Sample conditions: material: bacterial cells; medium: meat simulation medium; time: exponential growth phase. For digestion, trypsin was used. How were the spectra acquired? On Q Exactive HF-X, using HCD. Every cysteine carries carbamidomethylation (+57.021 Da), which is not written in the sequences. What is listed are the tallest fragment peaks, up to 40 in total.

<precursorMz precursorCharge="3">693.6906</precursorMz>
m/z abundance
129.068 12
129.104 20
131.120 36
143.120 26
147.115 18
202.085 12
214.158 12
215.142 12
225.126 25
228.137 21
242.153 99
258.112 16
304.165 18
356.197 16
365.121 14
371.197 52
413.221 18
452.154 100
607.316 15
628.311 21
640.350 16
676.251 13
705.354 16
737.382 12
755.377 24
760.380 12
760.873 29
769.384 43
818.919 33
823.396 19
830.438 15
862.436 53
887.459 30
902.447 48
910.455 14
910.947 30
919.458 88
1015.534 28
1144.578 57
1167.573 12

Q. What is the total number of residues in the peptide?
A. Peptide length = 19 residues.

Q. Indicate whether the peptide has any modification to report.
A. Yes, it bears oxidation on M17.

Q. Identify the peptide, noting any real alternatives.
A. AGINSVQELTDKSEAEM[Oxidation]IK
Conf.: confident

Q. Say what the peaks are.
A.
b2	129.068
y1-H2O	129.104
y1	147.115
internal NS	202.085
a3	214.158
internal LT	215.142
internal IN	228.137
b3	242.153
internal QE	258.112
y5²⁺	304.165
b4	356.197
y5	607.316
y12²⁺	705.354
y13-CH4SO²⁺	737.382
y13-H2O²⁺	760.380
y13-NH3²⁺	760.873
y13²⁺	769.384
y14²⁺	818.919
y7	823.396
y15-CH4SO²⁺	830.438
y15²⁺	862.436
y16-CH4SO²⁺	887.459
y16-H2O²⁺	910.455
y16-NH3²⁺	910.947
y16²⁺	919.458
y10	1167.573
Another precursor seems to contribute: LQELFDVQHEK (2+, m/z 693.37): b3 371.197, y3 413.221, y5 640.350, y6 755.377, y7 902.447, y8 1015.534, y9 1144.578